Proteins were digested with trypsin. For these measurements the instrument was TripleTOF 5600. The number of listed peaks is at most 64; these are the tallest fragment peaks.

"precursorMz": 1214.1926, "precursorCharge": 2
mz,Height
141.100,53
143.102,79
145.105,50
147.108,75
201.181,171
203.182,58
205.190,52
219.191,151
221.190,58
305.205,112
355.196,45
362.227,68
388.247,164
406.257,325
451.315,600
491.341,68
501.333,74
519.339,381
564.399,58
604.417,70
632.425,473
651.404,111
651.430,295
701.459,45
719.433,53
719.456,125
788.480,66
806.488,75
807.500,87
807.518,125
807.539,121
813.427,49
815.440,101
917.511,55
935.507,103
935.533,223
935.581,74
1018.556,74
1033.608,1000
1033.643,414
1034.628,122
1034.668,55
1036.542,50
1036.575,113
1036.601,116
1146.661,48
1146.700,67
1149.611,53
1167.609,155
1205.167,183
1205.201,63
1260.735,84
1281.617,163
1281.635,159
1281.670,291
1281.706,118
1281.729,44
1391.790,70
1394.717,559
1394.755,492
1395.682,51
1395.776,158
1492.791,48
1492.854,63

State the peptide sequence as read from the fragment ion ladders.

The precursor at m/z 1214.1926, charge 2+, has a neutral mass of 2426.371 Da.

y series, reading in from the C-terminus, initial value water plus a proton (19.018):
y1 451.315: +432.297 = K(+304.21)
y2 564.399: +113.084 = L/I
y3 651.430: +87.031 = S
y(n) 807.518: +156.088 = a gap consistent with R, or G + V
y(n) 1033.608: +226.090 = a gap consistent with E + P
y(n) 1146.700: +113.092 = L/I
y(n) 1260.735: +114.035 = N
y(n) 1391.790: +131.055 = M
y(n) 1492.854: +101.064 = T
Between the last y ion and the whole peptide (MH+): 934.52 = an unassigned stretch

b series | from N-terminus | start H+ (1.007):
b1 406.257: +405.250 = T with the terminal +304.21
b2 519.339: +113.082 = L/I
b3 632.425: +113.086 = L/I
b4 719.456: +87.031 = S
b5 806.488: +87.032 = S
b6 935.533: +129.045 = E
b7 1036.575: +101.042 = T
b8 1167.609: +131.034 = M
b9 1281.670: +114.061 = N
b10 1394.755: +113.085 = L/I

So far the sequence reads (+304.21)-TLLSSETMNL[226.090 Da][156.088 Da]SLK(+304.21), with masses in place of the unread parts. Mass does not tell L from I, so L stands for either.

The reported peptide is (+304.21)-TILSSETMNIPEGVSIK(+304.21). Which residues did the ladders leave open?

The gap of 226.090 is PE, calculated 226.095.
The gap of 156.088 is GV, calculated 156.090.
The peptide's calculated mass is 2426.355 Da.

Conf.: 0.99
Ion assignments: b1 (406.257); y1 (451.315); a2 (491.341); b2-H2O (501.333); b2 (519.339); y2 (564.399); b3 (632.425); y3 (651.430); b4-H2O (701.459); b4 (719.456); b5-H2O (788.480); b5 (806.488); y5 (807.518); b6-H2O (917.511); b6 (935.533); b7-H2O (1018.556); y7 (1033.608); b7 (1036.575); y8 (1146.700); b8-H2O (1149.611); b8 (1167.609); parent-H2O++ (1205.167); y9 (1260.735); b9 (1281.670); y10 (1391.790); b10 (1394.755); y11 (1492.854)